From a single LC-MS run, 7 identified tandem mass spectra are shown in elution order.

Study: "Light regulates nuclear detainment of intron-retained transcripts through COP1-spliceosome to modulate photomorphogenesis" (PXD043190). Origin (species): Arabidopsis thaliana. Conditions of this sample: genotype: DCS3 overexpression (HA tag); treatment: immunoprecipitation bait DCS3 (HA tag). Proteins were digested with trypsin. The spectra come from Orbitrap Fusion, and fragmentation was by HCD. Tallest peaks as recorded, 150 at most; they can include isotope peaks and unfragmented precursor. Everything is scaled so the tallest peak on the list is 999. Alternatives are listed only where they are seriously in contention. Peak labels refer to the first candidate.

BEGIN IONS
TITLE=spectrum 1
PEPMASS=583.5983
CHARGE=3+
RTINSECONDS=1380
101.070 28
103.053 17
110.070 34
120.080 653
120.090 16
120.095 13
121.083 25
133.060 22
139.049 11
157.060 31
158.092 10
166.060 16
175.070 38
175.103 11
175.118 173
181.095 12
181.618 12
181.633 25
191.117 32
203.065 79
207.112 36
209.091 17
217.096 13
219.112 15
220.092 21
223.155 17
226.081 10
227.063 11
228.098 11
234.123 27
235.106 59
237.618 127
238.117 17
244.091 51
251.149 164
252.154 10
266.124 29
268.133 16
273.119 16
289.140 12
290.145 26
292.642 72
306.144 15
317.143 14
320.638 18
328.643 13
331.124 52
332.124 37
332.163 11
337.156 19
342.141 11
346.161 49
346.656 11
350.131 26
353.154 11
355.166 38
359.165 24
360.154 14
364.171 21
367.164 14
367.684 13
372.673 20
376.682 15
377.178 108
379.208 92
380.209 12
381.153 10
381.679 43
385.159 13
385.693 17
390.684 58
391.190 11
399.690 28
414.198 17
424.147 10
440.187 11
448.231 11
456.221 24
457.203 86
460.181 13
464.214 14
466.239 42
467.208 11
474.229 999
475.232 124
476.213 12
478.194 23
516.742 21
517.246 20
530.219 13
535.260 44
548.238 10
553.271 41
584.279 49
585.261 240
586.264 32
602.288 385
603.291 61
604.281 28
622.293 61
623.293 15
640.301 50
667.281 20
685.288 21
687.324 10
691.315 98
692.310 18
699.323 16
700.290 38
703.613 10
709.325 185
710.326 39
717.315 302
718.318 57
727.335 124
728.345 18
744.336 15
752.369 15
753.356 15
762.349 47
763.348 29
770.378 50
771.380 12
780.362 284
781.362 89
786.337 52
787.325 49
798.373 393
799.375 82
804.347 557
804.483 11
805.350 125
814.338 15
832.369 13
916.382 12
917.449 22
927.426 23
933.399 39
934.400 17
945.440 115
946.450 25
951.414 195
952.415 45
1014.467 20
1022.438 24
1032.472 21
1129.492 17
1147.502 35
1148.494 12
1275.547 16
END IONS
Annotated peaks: 175.12 y(1); 290.15 y(2); 377.18 y(3); 474.23 y(4); 237.62 y(4)++; 602.29 y(5); 717.32 y(6); 804.35 y(7); 951.41 y(8); 476.21 y(8)++; 251.15 b(2); 379.21 b(3); 466.24 b(4); 553.27 b(5); 640.30 b(6); 727.34 b(7); 364.17 b(7)++; 798.37 b(8); 399.69 b(8)++; 945.44 b(9); 1032.47 b(10); 516.74 b(10)++; 1147.50 b(11); 1275.55 b(12); 158.09 y(1)-NH3; 273.12 y(2)-NH3; 359.17 y(3)-H2O; 360.15 y(3)-NH3; 456.22 y(4)-H2O; 457.20 y(4)-NH3; 585.26 y(5)-NH3; 292.64 y(5)-H2O++; 700.29 y(6)-NH3; 786.34 y(7)-H2O; 787.33 y(7)-NH3; 933.40 y(8)-H2O; 467.21 y(8)-H2O++; 448.23 b(4)-H2O; 535.26 b(5)-H2O; 268.13 b(5)-H2O++; 622.29 b(6)-H2O; 709.33 b(7)-H2O; 355.17 b(7)-H2O++; 780.36 b(8)-H2O; 390.68 b(8)-H2O++; 927.43 b(9)-H2O; 464.21 b(9)-H2O++; 1014.47 b(10)-H2O; 1129.49 b(11)-H2O; 223.16 a(2); 770.38 a(8); 917.45 a(9); 157.06 int SS-H2O; 175.07 int SS; 191.12 int AF-CO; 203.07 int SD; 207.11 int FS-CO; 217.10 int FS-H2O; 219.11 int AF; 235.11 int FS; 244.09 int DQ; 266.12 int HQ; 306.14 int SAF; 331.12 int SDQ; 332.12 int FSD-H2O; 350.13 int FSD; 353.15 int HQS; 440.19 int HQSS; 478.19 int FSDQ; 101.07 imm(Q); 110.07 imm(H); 120.08 imm(F); 121.08 imm(F) iso1; 238.12 y(4)++ iso1; 252.15 b(2) iso1; 380.21 b(3) iso1; 475.23 y(4) iso1; 517.25 b(10)++ iso1; 586.26 y(5)-NH3 iso1; 603.29 y(5) iso1; 623.29 b(6)-H2O iso1; 710.33 b(7)-H2O iso1; 718.32 y(6) iso1; 771.38 a(8) iso1; 781.36 b(8)-H2O iso1; 799.38 b(8) iso1; 805.35 y(7) iso1; 934.40 y(8)-H2O iso1; 946.45 b(9) iso1; 952.42 y(8) iso1
Possible peptides:
1) LHQSSSSAFSDQPSDR, probability 99%
Elemental formula: C71H109N23O29

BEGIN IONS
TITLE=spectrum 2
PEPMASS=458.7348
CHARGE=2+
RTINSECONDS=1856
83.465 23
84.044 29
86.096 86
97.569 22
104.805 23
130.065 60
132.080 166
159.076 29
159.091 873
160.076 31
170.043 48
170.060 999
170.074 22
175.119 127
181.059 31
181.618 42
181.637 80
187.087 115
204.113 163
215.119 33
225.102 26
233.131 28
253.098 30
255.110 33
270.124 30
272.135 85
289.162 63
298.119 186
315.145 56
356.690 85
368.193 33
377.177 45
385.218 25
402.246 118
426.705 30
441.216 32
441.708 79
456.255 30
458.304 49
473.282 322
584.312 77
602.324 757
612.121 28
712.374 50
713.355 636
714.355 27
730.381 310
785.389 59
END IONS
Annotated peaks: 175.12 y(1); 289.16 y(2); 402.25 y(3); 473.28 y(4); 602.32 y(5); 730.38 y(6); 315.15 b(2); 272.14 y(2)-NH3; 385.22 y(3)-NH3; 456.26 y(4)-NH3; 584.31 y(5)-H2O; 712.37 y(6)-H2O; 713.36 y(6)-NH3; 356.69 y(6)-H2O++; 298.12 b(2)-NH3; 84.04 imm(E-H2O); 86.10 imm(L/I); 159.09 imm(W); 714.36 y(6)-NH3 iso1
Possible peptides:
1) WQEALNR, probability 99%
Elemental formula: C40H61N13O12

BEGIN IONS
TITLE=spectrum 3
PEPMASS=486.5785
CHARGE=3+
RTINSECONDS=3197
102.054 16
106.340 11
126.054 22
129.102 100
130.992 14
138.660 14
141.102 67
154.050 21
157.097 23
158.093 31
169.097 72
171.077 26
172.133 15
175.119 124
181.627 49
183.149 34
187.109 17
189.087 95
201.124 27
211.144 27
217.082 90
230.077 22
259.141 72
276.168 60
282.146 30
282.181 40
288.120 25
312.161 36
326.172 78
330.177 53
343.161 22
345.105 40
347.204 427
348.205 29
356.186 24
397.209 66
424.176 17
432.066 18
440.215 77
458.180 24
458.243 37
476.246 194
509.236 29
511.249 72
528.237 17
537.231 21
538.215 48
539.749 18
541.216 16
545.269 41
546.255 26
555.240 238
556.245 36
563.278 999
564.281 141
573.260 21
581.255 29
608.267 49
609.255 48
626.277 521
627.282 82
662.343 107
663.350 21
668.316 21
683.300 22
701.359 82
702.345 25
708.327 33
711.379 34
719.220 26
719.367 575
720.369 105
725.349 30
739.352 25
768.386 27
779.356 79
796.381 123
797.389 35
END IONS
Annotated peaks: 175.12 y(1); 276.17 y(2); 347.20 y(3); 476.25 y(4); 563.28 y(5); 282.15 y(5)++; 662.34 y(6); 719.37 y(7); 169.10 b(2); 282.18 b(3); 397.21 b(4); 511.25 b(5); 626.28 b(6); 796.38 b(8); 158.09 y(1)-NH3; 259.14 y(2)-NH3; 330.18 y(3)-NH3; 545.27 y(5)-H2O; 546.26 y(5)-NH3; 701.36 y(7)-H2O; 702.35 y(7)-NH3; 608.27 b(6)-H2O; 609.26 b(6)-NH3; 779.36 b(8)-NH3; 141.10 a(2); 768.39 a(8); 129.10 int GV-CO; 157.10 int GV; 183.15 int PL-CO; 187.11 int VS; 189.09 int SE-CO; 211.14 int PL; 217.08 int SE; 230.08 int DN; 288.12 int SEA; 326.17 int PLD; 343.16 int LDN; 345.11 int DND; 440.22 int PLDN; 555.24 int PLDND; 102.05 imm(E); 348.21 y(3) iso1; 556.25 int PLDND iso1; 564.28 y(5) iso1; 627.28 b(6) iso1; 663.35 y(6) iso1; 720.37 y(7) iso1; 797.39 b(8) iso1
Possible peptides:
1) APLDNDIGVSEATR, probability 99%
Elemental formula: C60H100N18O24; Organism: Escherichia coli

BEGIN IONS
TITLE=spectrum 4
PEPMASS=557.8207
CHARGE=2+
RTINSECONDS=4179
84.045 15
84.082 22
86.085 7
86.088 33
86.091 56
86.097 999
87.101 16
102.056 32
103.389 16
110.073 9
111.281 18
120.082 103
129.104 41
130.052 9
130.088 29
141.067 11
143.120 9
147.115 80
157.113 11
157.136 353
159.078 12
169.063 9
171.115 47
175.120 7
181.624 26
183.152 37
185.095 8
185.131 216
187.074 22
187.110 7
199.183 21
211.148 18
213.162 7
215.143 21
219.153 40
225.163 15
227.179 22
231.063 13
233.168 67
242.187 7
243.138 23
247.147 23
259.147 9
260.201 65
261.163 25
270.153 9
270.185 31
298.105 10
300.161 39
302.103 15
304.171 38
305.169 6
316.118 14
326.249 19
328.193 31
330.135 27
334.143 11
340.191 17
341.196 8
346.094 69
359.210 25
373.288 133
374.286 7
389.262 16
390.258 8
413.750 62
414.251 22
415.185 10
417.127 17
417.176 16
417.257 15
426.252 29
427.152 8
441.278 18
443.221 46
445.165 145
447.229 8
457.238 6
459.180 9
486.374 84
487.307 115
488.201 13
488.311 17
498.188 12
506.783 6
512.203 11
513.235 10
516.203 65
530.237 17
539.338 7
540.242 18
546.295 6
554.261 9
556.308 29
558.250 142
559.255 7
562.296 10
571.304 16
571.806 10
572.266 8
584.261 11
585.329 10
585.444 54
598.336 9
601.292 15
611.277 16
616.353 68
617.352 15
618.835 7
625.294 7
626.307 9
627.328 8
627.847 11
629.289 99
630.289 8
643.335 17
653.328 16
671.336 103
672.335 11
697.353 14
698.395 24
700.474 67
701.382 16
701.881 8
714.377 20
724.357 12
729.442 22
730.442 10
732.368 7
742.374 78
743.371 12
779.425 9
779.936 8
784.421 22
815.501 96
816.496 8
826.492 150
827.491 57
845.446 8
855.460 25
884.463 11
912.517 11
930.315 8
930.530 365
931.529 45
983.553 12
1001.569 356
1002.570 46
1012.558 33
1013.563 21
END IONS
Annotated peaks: 147.12 y(1); 260.20 y(2); 373.29 y(3); 486.37 y(4); 585.44 y(5); 700.47 y(6); 815.50 y(7); 930.53 y(8); 1001.57 y(9); 185.13 b(2); 300.16 b(3); 415.19 b(4); 629.29 b(6); 742.37 b(7); 855.46 b(8); 129.10 y(1)-H2O; 130.09 y(1)-NH3; 912.52 y(8)-H2O; 983.55 y(9)-H2O; 512.20 b(5)-H2O; 611.28 b(6)-H2O; 724.36 b(7)-H2O; 157.14 a(2); 601.29 a(6); 714.38 a(7); 159.08 int AD-CO; 187.07 int AD; 199.18 int IL-CO; 213.16 int VI; 227.18 int IL; 231.06 int DD; 302.10 int ADD; 326.25 int VIL; 328.19 int DVI; 330.14 int DDV; 346.09 int DDD; 441.28 int DVIL; 443.22 int DDVI; 445.17 int DDDV; 84.08 imm(K-NH3); 86.10 imm(L/I); 87.10 imm(L/I) iso1; 630.29 b(6) iso1; 743.37 b(7) iso1; 931.53 y(8) iso1; 1002.57 y(9) iso1
Possible peptides:
1) IADDDVILIK, probability 99%
Elemental formula: C50H87N11O17
Further peaks fit a co-eluting peptide: IGVFIEGEPIEPSRK, charge 3, m/z 557.64; its peaks: 171.12 b(2); 270.19 b(3); 417.26 b(4); 487.31 y(4); 616.35 y(5); 729.44 y(6); 826.49 y(7); 1012.56 y(9)

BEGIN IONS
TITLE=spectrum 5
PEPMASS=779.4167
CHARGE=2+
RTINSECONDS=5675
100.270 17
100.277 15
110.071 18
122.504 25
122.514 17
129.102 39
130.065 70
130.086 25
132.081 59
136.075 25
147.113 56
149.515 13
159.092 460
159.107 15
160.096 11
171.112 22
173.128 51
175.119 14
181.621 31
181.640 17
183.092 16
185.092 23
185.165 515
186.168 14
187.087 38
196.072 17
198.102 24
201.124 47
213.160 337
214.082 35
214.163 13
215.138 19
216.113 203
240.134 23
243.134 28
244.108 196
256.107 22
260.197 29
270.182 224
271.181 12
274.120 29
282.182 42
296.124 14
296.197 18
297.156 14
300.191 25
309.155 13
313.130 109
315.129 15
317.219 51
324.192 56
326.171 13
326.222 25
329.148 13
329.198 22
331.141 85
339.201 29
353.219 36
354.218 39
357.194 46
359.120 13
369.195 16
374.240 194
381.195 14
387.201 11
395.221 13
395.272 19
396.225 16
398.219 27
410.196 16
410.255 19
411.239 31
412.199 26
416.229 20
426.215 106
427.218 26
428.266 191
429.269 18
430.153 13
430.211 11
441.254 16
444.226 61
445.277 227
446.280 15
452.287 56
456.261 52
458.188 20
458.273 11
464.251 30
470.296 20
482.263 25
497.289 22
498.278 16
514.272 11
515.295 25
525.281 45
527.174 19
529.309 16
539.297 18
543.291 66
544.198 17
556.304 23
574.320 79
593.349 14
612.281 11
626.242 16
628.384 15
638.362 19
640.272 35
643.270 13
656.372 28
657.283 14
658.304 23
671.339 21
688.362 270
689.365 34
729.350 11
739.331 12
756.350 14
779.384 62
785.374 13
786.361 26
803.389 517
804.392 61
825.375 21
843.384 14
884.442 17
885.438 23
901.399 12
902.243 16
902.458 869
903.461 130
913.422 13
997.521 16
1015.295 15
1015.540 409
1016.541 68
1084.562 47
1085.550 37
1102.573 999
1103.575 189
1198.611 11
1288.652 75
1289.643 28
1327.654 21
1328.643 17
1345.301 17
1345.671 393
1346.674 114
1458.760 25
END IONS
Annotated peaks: 147.11 y(1); 260.20 y(2); 317.22 y(3); 374.24 y(4); 445.28 y(5); 574.32 y(6); 688.36 y(7); 803.39 y(8); 902.46 y(9); 1015.54 y(10); 1102.57 y(11); 1288.65 y(12); 1345.67 y(13); 1458.76 y(14); 213.16 b(2); 270.18 b(3); 456.26 b(4); 543.29 b(5); 656.37 b(6); 129.10 y(1)-H2O; 130.09 y(1)-NH3; 300.19 y(3)-NH3; 556.30 y(6)-H2O; 671.34 y(7)-NH3; 785.37 y(8)-H2O; 786.36 y(8)-NH3; 884.44 y(9)-H2O; 885.44 y(9)-NH3; 1084.56 y(11)-H2O; 1085.55 y(11)-NH3; 1327.65 y(13)-H2O; 525.28 b(5)-H2O; 638.36 b(6)-H2O; 185.17 a(2); 428.27 a(4); 515.30 a(5); 628.38 a(6); 171.11 int LG; 173.13 int SI-CO; 201.12 int SI; 216.11 int GW-CO; 244.11 int GW; 256.11 int WS-H2O; 274.12 int WS; 313.13 int GWS-H2O; 315.13 int NEA; 329.15 int VDN; 331.14 int GWS; 357.19 int LGW; 359.12 int DNE; 369.20 int WSI-H2O; 387.20 int WSI; 444.23 int LGWS; 458.19 int VDNE; 159.09 imm(W); 160.10 imm(W) iso1; 186.17 a(2) iso1; 214.16 b(2) iso1; 429.27 a(4) iso1; 446.28 y(5) iso1; 689.37 y(7) iso1; 804.39 y(8) iso1; 903.46 y(9) iso1; 1016.54 y(10) iso1; 1103.58 y(11) iso1; 1346.67 y(13) iso1
Possible peptides:
1) VLGWSIVDNEAGGLK, probability 99%
Elemental formula: C70H112N18O22

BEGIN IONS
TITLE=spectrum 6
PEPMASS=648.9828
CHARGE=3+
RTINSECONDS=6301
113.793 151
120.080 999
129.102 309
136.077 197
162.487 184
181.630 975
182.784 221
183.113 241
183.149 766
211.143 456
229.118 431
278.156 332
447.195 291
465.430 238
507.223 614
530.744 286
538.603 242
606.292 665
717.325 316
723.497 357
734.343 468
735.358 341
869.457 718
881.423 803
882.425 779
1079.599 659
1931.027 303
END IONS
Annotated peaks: 278.16 y(2); 507.22 y(4); 606.29 y(5); 734.34 y(6); 881.42 y(7); 229.12 b(2); 129.10 y(1)-H2O; 717.33 y(6)-NH3; 120.08 imm(F); 882.43 y(7) iso1
Possible peptides:
1) LDFSSGGVSTIFQVNDMK, probability 90%
Elemental formula: C85H133N21O29S

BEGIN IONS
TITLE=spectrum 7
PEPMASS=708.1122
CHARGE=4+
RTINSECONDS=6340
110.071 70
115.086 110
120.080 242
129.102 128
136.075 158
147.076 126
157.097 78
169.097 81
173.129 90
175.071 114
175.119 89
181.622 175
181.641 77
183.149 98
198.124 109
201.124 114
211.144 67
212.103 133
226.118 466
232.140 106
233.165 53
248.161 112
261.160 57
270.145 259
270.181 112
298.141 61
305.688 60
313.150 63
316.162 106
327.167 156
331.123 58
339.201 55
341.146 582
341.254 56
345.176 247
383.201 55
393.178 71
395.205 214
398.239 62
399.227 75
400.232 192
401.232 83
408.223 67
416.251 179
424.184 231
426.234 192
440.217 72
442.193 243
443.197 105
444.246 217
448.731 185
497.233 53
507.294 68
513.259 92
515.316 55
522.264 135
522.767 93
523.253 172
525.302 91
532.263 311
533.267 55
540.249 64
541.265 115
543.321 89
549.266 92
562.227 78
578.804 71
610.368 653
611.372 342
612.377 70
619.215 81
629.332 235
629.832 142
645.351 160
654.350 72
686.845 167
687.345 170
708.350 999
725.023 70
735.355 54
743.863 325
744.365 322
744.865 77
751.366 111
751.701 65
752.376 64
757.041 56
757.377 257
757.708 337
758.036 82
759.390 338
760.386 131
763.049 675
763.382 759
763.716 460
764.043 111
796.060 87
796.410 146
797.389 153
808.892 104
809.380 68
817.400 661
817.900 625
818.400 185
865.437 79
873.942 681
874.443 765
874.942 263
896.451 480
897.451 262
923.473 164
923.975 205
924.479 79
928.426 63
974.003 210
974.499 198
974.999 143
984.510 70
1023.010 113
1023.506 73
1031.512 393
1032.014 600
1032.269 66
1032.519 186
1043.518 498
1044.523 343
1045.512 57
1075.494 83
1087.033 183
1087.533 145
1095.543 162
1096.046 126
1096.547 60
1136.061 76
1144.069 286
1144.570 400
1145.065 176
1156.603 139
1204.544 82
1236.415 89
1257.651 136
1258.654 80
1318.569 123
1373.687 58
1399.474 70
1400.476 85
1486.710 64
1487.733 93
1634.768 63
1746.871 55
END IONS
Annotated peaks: 175.12 y(1); 232.14 y(2); 395.21 y(3); 532.26 y(4); 645.35 y(5); 759.39 y(6); 896.45 y(7); 448.73 y(7)++; 1043.52 y(8); 522.26 y(8)++; 1156.60 y(9); 578.80 y(9)++; 1257.65 y(10); 629.33 y(10)++; 686.85 y(11)++; 1486.71 y(12); 743.86 y(12)++; 817.40 y(13)++; 1746.87 y(14); 873.94 y(14)++; 923.47 y(15)++; 974.00 y(16)++; 1031.51 y(17)++; 1095.54 y(18)++; 1144.07 y(19)++; 763.05 y(19)+++; 796.06 y(20)+++; 175.07 b(2); 345.18 b(4); 444.25 b(5); 543.32 b(6); 984.51 b(10); 440.22 y(7)-NH3++; 735.36 y(12)-NH3++; 808.89 y(13)-NH3++; 1023.01 y(17)-NH3++; 1087.03 y(18)-NH3++; 270.15 b(3)-H2O; 327.17 b(4)-H2O; 426.23 b(5)-H2O; 525.30 b(6)-H2O; 865.44 b(9)-H2O; 147.08 a(2); 416.25 a(5); 129.10 int GV-CO; 157.10 int GV; 173.13 int SI-CO; 198.12 int PQ-CO; 201.12 int SI; 226.12 int PQ; 233.17 int LF-CO; 261.16 int LF; 270.18 int IGV; 331.12 int NDT; 341.15 int PQD; 442.19 int PQDT; 541.27 int PQDTV; 654.35 int PQDTVL; 110.07 imm(H); 120.08 imm(F); 136.08 imm(Y); 443.20 int PQDT iso1; 522.77 y(8)++ iso1; 533.27 y(4) iso1; 629.83 y(10)++ iso1; 687.35 y(11)++ iso1; 744.37 y(12)++ iso1; 744.87 y(12)++ iso2; 763.38 y(19)+++ iso1; 763.72 y(19)+++ iso2; 817.90 y(13)++ iso1; 818.40 y(13)++ iso2; 874.44 y(14)++ iso1; 874.94 y(14)++ iso2; 897.45 y(7) iso1; 923.98 y(15)++ iso1; 924.48 y(15)++ iso2; 974.50 y(16)++ iso1; 975.00 y(16)++ iso2; 1023.51 y(17)-NH3++ iso1; 1032.01 y(17)++ iso1; 1032.52 y(17)++ iso2; 1044.52 y(8) iso1; 1087.53 y(18)-NH3++ iso1; 1096.05 y(18)++ iso1; 1096.55 y(18)++ iso2; 1144.57 y(19)++ iso1; 1145.07 y(19)++ iso2; 1258.65 y(10) iso1
Possible peptides:
1) SSIGVVPQDTVLFNDTIFHNIHYGR, probability 99%
Elemental formula: C128H193N35O38